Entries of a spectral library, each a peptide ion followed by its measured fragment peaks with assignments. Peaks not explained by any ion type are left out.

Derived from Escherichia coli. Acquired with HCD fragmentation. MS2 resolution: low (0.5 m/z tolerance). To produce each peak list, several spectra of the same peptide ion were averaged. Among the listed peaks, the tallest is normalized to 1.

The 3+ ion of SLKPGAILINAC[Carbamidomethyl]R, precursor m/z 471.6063
• 201.16 → 0.10 b(2)
• 311.25 → 0.16 b(3)-H2O
• 406.26 → 0.25 y(3)
• 503.21 → 0.11 y(4)-NH3
• 520.36 → 1.00 y(4)
• 521.28 → 0.36 y(4) iso1
• 536.44 → 0.07 b(6)-H2O
• 554.36 → 0.27 b(6)
• 616.32 → 0.09 y(5)-NH3
• 633.37 → 0.64 y(5)
• 634.35 → 0.17 y(5) iso1
• 649.48 → 0.11 b(7)-H2O
• 667.45 → 0.31 b(7)
• 746.52 → 0.25 y(6)
• 747.54 → 0.15 y(6) iso1
• 780.51 → 0.20 b(8)
• 781.60 → 0.11 b(8) iso1
Probability correct: 99%

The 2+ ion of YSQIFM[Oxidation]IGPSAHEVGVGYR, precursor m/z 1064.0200
• 379.23 → 0.26 b(3)
• 395.29 → 0.22 y(3)
• 551.33 → 0.17 y(5)
• 671.80 → 0.08 y(13)++
• 779.53 → 0.21 y(7)
• 818.79 → 0.44 y(15)++
• 875.24 → 0.12 y(16)++
• 881.44 → 0.31 b(7)-H2O
• 928.52 → 0.11 a(8)
• 1171.67 → 0.43 y(11)
• 1228.68 → 1.00 y(12)
• 1229.65 → 0.90 y(12) iso1
• 1341.90 → 0.43 y(13)
• 1342.80 → 0.27 y(13) iso1
• 1488.93 → 0.17 y(14)
• 1489.88 → 0.13 y(14) iso1
Probability correct: 99%

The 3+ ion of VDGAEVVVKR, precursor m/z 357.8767
• 201.16 → 0.26 y(5)+++
• 215.14 → 0.10 b(2)
• 244.15 → 0.28 a(3) or y(6)+++
• 254.17 → 0.04 b(3)-H2O
• 272.17 → 0.04 b(3)
• 286.22 → 0.18 b(6)++ or y(2)-NH3
• 300.57 → 0.12 y(5)++
• 303.27 → 0.19 y(2)
• 385.30 → 0.08 b(8)++ or y(3)-NH3
• 402.35 → 0.52 y(3)
• 403.30 → 0.12 y(3) iso1
• 429.28 → 0.04 y(8)++
• 472.21 → 0.04 b(5)
• 484.40 → 0.08 y(4)-NH3
• 486.92 → 0.04 y(9)++
• 501.41 → 1.00 y(4)
• 502.39 → 0.30 y(4) iso1
• 600.48 → 0.83 y(5)
• 601.49 → 0.30 y(5) iso1
• 711.51 → 0.14 y(6)-H2O
• 729.51 → 0.52 y(6)
• 730.50 → 0.26 y(6) iso1
• 800.54 → 0.09 y(7)
• 801.60 → 0.04 y(7) iso1
Probability correct: 99%